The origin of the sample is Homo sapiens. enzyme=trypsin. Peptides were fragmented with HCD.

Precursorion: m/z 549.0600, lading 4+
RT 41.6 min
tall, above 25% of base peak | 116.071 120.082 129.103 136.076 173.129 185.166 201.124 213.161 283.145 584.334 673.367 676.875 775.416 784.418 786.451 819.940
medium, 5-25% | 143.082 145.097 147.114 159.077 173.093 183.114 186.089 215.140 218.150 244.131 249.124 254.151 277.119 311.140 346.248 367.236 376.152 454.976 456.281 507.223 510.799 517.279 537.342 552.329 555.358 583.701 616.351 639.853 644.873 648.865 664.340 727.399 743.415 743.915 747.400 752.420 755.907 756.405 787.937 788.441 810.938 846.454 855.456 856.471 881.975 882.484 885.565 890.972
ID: VLVTAAAGGTGQFAM(+15.99)QLSKKAK (high, 99%)
Chemical formula: C96H165N27O29S
Calculated monoisotopic mass: 2192.1987 Da
Share of listed intensity explained: 63%
Bond coverage: 13 of 21
Protein: Prostaglandin reductase 3 (PTGR3, Q8N4Q0)
Protein positions: 176-197
Species: Homo sapiens
Precursor neutral mass: 2192.211 Da
Ions assigned: 147.114 y1, 218.150 y2, 346.248 y3, 510.799 y9^2, 584.334 y10^2, 676.875 y12^2, 727.399 y13^2, 755.907 y14^2, 784.418 y15^2, 819.940 y16^2, 855.456 y17^2, 890.972 y18^2, 213.161 b2, 555.358 b6, 129.103 y1-H2O, 201.124 y2-NH3, 639.853 y11-NH3^2, 644.873 y12-CH4SO^2, 747.400 y14-NH3^2, 752.420 y15-CH4SO^2, 775.416 y15-H2O^2, 787.937 y16-CH4SO^2, 810.938 y16-H2O^2, 846.454 y17-H2O^2, 881.975 y18-H2O^2, 537.342 b6-H2O, 185.166 a2, 143.082 internal AA, 145.097 internal TA-CO, 159.077 internal GT, 173.093 internal TA, 186.089 internal GQ, 244.131 internal TAA, 120.082 Imm-F, 756.405 y14^2+i, 788.441 y16-CH4SO^2+i, 882.484 y18-H2O^2+i